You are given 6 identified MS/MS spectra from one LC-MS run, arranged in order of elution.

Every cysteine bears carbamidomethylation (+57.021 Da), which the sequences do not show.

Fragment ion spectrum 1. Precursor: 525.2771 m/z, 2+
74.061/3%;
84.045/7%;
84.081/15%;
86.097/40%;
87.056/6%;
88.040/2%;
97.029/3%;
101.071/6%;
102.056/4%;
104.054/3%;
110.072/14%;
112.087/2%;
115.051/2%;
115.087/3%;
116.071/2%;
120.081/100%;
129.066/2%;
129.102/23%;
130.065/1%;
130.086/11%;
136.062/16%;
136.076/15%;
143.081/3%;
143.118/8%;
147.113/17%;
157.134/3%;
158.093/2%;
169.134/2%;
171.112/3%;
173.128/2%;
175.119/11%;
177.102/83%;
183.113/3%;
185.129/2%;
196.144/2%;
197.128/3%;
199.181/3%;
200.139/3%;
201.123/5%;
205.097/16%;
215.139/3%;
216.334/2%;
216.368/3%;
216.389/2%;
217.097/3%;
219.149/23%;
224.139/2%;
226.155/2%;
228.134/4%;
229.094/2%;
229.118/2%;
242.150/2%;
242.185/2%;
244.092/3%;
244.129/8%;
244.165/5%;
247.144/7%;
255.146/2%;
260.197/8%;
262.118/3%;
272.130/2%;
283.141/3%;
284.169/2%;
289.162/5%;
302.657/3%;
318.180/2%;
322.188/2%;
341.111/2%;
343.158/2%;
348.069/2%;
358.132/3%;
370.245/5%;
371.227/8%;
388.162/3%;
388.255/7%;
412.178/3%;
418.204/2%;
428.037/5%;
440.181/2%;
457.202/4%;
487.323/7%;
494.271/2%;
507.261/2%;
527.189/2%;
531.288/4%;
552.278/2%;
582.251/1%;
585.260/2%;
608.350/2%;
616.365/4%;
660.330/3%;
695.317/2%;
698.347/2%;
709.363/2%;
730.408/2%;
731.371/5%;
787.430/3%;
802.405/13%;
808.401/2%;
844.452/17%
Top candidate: GFGGNEVQLK isolated at M+1 (0.99)
Calculated mass: 1047.5349 Da | Protein match: Talin 2 (EmuJ_001166200, A0A068XTY4)
Marked peaks: 120.081 Imm-F, 177.102 a2, 86.097 Imm-L/I, 129.102 y1-H2O, 844.452 y8, 147.113 y1, 205.097 b2, 84.081 Imm-K-NH3, 130.086 y1-NH3, 371.227 y3-NH3, 260.197 y2, 487.323 y4, 84.045 Imm-E-H2O, 388.255 y3, 87.056 Imm-N, 101.071 Imm-Q, 370.245 y3-H2O, 201.123 int. EV-CO, 102.056 Imm-E, 228.134 int. VQ, 616.365 y5, 262.118 b3, 787.430 y7, 244.092 int. NE, 200.139 int. VQ-CO, 242.150 int. QL, 229.094 int. GGN, 730.408 y6, 115.051 int. GG, 343.158 int. NEV, 242.185 y2-H2O, 229.118 int. EV

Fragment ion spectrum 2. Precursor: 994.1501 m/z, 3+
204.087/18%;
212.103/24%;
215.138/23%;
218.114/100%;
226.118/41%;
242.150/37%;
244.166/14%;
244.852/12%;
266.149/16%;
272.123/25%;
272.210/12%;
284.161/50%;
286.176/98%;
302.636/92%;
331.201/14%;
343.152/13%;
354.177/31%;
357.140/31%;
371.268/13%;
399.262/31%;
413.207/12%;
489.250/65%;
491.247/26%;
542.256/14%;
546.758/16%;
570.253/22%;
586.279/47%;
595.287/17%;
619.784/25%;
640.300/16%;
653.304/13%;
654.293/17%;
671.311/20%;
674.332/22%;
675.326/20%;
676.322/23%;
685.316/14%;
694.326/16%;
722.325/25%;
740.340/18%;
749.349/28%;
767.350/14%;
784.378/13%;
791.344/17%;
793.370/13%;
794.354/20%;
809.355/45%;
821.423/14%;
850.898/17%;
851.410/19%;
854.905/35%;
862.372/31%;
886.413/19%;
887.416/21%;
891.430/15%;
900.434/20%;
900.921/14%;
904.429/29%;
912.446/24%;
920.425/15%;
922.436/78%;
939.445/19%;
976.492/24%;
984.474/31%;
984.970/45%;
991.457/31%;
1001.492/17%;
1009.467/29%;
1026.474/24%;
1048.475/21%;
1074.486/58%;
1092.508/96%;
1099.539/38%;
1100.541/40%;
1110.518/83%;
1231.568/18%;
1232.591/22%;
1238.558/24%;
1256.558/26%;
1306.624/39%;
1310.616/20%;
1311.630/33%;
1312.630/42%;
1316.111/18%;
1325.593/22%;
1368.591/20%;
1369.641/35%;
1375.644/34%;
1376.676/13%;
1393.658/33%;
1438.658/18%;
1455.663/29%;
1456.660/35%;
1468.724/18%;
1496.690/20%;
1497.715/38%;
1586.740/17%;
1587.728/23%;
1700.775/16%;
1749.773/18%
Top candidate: AAEAQNHSLSTPVSPSGDTKPQQSETIQA isolated at M+1 (0.90)
Calculated mass: 2978.4217 Da | Protein match: Ig-like (EmuJ_000318750, A0A068Y247)
Marked peaks: 218.114 y2, 1092.508 b11-H2O, 1110.518 b11, 922.436 b9, 284.161 int. PVS, 586.279 int. PSGDTK, 809.355 b8, 1306.624 b13, 1375.644 b14-H2O, 1393.658 b14, 991.457 b10-H2O, 984.474 y9-NH3, 354.177 int. PQQ, 357.140 int. PSGD, 904.429 y8, 1009.467 b10, 722.325 b7, 272.123 b3, 570.253 int. PQQSE, 887.416 y8-NH3, 1310.616 y25-NH3^2+, 886.413 y8-H2O, 1316.111 b26-H2O^2+, 1749.773 b18, 1586.740 y15, 595.287 b12-H2O^2+, 791.344 b8-H2O, 1001.492 y9, 266.149 int. PVS-H2O, 546.758 b11-H2O^2+, 694.326 a7, 331.201 y3

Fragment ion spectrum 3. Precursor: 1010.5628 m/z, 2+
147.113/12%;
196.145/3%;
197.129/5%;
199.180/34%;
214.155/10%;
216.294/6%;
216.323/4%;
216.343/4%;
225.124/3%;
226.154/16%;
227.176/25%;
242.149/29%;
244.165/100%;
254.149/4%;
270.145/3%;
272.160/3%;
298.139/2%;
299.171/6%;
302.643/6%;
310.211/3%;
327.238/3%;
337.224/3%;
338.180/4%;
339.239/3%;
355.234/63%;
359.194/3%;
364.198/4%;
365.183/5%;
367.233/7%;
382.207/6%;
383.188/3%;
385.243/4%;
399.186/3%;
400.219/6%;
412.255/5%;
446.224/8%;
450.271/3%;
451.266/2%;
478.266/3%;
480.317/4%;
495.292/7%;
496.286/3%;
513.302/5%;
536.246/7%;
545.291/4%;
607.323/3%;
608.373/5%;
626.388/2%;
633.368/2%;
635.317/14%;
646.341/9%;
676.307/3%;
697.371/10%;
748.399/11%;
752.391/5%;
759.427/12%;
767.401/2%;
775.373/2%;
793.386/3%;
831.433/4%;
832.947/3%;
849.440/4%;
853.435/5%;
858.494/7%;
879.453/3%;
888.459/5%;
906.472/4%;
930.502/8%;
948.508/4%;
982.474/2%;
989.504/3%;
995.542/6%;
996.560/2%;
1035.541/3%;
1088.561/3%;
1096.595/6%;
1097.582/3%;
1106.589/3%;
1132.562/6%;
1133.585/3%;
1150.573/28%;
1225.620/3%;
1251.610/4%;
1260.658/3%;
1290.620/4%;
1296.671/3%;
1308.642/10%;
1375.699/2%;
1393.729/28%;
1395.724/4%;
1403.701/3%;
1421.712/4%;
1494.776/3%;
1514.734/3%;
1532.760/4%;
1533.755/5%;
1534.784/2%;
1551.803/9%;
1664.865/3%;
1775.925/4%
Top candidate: IIQLGTPAETHVLTVSDPK isolated at M+1 (0.99)
Calculated mass: 2018.1048 Da | Protein match: Pyruvate kinase (EmuJ_001078000, A0A068YLV8)
Marked peaks: 244.165 y2, 355.234 b3, 199.180 a2, 242.149 int. IQ, 1393.729 y13, 227.176 b2, 226.154 y2-H2O, 635.317 int. PAETHV, 147.113 y1, 759.427 y7, 214.155 int. IQ-CO, 697.371 y13^2+, 1551.803 y15, 646.341 y6, 446.224 y4, 536.246 int. PAETH, 858.494 y8, 299.171 int. QLG, 400.219 int. QLGT, 995.542 y9, 1096.595 y10, 412.255 int. IQLG, 608.373 b6-H2O, 888.459 y17-NH3^2+, 1775.925 b17, 254.149 int. LGT-H2O, 545.291 y5, 338.180 int. THV, 1296.671 y12, 272.160 int. LGT, 1494.776 y14, 270.145 int. TPA, 832.947 y16^2+, 359.194 y3, 399.186 int. TPAE, 337.224 b3-H2O, 327.238 a3, 1664.865 y16, 1534.784 y15-NH3, 626.388 b6, 298.139 int. PAE, 767.401 y15-H2O^2+, 1375.699 y13-H2O, 451.266 int. THVL

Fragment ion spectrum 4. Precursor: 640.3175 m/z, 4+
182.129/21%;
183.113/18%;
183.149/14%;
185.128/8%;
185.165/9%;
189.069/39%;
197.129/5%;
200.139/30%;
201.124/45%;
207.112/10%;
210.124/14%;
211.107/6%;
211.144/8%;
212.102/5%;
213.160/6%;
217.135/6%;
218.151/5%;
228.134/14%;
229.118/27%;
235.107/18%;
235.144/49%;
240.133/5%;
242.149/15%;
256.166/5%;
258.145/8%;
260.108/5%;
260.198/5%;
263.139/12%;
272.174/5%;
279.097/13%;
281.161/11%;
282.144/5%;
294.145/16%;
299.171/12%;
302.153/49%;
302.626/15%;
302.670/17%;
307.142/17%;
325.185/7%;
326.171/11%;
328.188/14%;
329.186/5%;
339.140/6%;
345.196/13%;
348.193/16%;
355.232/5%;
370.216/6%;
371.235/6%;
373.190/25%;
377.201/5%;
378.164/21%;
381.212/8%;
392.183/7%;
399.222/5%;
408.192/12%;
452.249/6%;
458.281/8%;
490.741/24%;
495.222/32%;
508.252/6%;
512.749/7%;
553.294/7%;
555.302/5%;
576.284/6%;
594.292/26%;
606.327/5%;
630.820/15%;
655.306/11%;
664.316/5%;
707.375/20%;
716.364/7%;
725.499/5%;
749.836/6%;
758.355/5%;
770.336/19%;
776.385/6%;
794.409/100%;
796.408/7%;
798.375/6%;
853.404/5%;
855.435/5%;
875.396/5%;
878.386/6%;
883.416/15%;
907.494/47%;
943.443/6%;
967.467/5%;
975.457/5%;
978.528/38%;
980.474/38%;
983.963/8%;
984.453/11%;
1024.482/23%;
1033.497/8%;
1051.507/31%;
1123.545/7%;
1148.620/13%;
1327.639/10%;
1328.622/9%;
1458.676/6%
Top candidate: VYDLVAVSNHMGFVGGGHYTAYAK isolated at M+2 (0.99)
Calculated mass: 2555.2267 Da | Protein match: Ubiquitin carboxyl-terminal hydrolase (EmuJ_000837800, A0A068YBX3)
Marked peaks: 235.144 a2, 201.124 y2-NH3, 200.139 y2-H2O, 1024.482 y10, 378.164 b3, 263.139 b2, 1327.639 y13, 1033.497 y20^2+, 983.963 y19^2+, 381.212 y3, 716.364 y6, 1123.545 y11, 553.294 y5, 512.749 y10^2+, 1458.676 y14, 452.249 y4, 798.375 y15^2+, 664.316 y13^2+, 975.457 y19-NH3^2+, 218.151 y2, 758.355 b14-NH3^2+, 967.467 y9, 853.404 y7

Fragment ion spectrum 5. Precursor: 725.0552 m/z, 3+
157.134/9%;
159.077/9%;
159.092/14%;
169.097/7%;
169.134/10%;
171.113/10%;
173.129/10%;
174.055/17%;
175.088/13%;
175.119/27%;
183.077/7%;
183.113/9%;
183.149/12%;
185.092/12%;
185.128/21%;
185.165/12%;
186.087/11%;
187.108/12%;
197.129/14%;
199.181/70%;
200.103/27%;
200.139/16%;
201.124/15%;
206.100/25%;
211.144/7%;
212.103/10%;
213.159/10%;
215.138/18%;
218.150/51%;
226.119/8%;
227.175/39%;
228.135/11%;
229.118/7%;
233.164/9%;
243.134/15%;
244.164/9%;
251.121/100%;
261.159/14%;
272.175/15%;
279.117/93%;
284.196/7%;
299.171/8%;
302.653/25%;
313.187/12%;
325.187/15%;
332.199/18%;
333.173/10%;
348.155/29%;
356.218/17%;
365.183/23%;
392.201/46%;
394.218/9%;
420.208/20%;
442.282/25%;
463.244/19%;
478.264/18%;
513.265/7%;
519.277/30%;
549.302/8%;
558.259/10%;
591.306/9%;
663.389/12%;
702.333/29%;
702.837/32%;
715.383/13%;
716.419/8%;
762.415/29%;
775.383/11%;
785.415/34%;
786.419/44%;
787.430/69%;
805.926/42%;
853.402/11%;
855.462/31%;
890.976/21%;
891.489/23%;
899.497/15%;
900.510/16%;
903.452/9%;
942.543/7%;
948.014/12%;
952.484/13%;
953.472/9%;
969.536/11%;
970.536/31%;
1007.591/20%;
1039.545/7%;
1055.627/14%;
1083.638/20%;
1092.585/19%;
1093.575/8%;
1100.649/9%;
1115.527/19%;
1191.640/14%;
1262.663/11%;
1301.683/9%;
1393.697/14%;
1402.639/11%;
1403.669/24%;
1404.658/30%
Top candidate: MFLAVSGGPAQRPILDVSDAK isolated at M+1 (0.90)
Calculated mass: 2171.1409 Da | Protein match: U4:U6 small nuclear ribonucleoprotein Prp4 (EmuJ_000792350, A0A068Y737)
Marked peaks: 251.121 a2, 279.117 b2, 218.150 y2, 392.201 b3, 805.926 y16^2+, 855.462 y17^2+, 519.277 y5, 762.415 y15^2+, 890.976 y18^2+, 420.208 y4, 463.244 b4, 332.199 int. FLA, 200.139 y2-H2O, 201.124 y2-NH3, 663.389 int. PAQRPI, 333.173 y3, 212.103 int. GGP, 226.119 int. GPA, 284.196 int. LAV

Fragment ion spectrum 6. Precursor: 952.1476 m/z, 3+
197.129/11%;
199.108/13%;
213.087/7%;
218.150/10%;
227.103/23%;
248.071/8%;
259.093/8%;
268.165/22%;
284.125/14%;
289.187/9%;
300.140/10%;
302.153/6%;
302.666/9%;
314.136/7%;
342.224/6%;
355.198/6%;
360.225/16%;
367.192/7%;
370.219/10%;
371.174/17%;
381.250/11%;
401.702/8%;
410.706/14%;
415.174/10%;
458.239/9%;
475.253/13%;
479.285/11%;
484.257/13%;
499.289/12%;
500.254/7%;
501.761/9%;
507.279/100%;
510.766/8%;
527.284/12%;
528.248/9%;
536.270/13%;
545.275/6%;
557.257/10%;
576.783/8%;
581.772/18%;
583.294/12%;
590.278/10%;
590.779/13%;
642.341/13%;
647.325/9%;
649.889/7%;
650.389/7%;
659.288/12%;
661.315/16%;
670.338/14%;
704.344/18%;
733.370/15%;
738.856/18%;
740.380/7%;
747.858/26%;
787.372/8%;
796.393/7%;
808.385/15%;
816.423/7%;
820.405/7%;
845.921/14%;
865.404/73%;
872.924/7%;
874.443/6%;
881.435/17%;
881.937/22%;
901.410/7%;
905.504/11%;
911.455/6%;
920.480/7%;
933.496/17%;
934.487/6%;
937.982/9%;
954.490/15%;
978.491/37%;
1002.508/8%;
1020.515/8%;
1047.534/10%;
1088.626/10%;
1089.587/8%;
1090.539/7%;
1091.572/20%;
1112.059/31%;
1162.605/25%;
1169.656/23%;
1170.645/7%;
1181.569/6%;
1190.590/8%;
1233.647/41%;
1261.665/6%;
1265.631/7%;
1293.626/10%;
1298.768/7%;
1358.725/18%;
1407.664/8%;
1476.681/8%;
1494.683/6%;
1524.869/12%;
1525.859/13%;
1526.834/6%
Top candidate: RNVHPESISCINSPVALLGFADDAAAK isolated at M+2 (0.99)
Calculated mass: 2851.4287 Da | Protein match: Nucleolin (EmuJ_000462200, A0A068Y5C6)
Marked peaks: 507.279 b4, 865.404 y9, 978.491 y10, 747.858 b13^2+, 1162.605 y12, 227.103 int. PE, 268.165 int. PVA, 881.937 b16^2+ M+1, 1091.572 y11, 738.856 b13-H2O^2+, 1358.725 y14, 581.772 b10-H2O^2+, 704.344 b12^2+, 881.435 b16^2+, 933.496 b8, 661.315 y7, 360.225 y4, 733.370 b6, 808.385 y8, 845.921 b15^2+, 410.706 b7^2+, 199.108 int. PE-CO, 475.253 y5, 590.779 b10^2+, 479.285 a4, 197.129 int. PV, 381.250 int. PVAL, 218.150 y2, 1293.626 b11, 590.278 y6, 370.219 b3, 647.325 b11^2+, 458.239 b8-H2O^2+, 937.982 b17^2+, 302.666 b5^2+, 501.761 b9-H2O^2+, 289.187 y3, 401.702 b7-H2O^2+, 787.372 b14-H2O^2+, 1020.515 b9, 510.766 b9^2+, 248.071 int. SC, 1407.664 b12, 1476.681 b13-H2O, 1002.508 b9-H2O, 872.924 b16-NH3^2+, 820.405 b7, 314.136 int. PES, 796.393 b14^2+, 367.192 b6^2+, 1261.665 y13, 355.198 int. SPVA, 342.224 a3

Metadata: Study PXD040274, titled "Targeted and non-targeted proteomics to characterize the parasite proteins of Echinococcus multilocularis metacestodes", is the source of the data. The sample originates from Echinococcus multilocularis. The study characterises the proteome of in vitro grown Echinococcus multilocularis metacestodes, comparing vesicle tissue, vesicle fluid and conditioned culture medium, plus vesicle fluid from infected mice, and uses targeted proteomics to follow uptake of HA-tagged antigen B subunits. Recorded for this sample: material: metacestode vesicle tissue; method: nanoLC C18, Q Exactive, data-dependent label-free. The peptides come from proteins digested with trypsin. The experiment used HCD for fragmentation.